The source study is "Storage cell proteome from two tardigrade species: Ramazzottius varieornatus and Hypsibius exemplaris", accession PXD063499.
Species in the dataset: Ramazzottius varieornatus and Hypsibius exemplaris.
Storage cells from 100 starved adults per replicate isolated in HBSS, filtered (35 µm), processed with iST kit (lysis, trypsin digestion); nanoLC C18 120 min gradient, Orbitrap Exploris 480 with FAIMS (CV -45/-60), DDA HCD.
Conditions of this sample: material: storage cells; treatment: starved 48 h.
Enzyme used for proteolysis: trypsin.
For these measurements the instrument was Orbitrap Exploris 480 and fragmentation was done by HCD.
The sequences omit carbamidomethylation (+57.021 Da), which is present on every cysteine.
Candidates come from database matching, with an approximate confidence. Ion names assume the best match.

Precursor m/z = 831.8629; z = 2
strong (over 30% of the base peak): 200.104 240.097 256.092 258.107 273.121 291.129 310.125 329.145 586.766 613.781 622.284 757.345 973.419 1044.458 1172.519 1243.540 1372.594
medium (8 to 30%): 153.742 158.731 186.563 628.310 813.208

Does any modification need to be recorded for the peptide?
None.

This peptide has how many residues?
The peptide has 15 residues.

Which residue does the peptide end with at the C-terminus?
Serine, S.

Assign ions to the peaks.
y3+ +QGS 291.129
b5+ 628.310
b6+ +E 757.345
b8+ +SE 973.419
b9+ +A 1044.458
b10+ +Q 1172.519
b10++ 586.766
b11+ +A 1243.540
b11++ 622.284
b12+ +E 1372.594
y3-H2O+ 273.121
AQ internal 200.104
QE-H2O internal 240.097
QE internal 258.107
EAQ internal 329.145

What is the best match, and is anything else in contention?
KQDQQESEAQAEQGS
ID confidence: confident
Close rivals: none

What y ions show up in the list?
y3.

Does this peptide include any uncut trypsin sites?
n = 1; after K1.

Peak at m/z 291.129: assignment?
At m/z 291.129: y3+, corresponding to the last 3 residues (QGS), charge 1+.

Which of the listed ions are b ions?
b5, b6, b8, b9, b10, b11 and b12.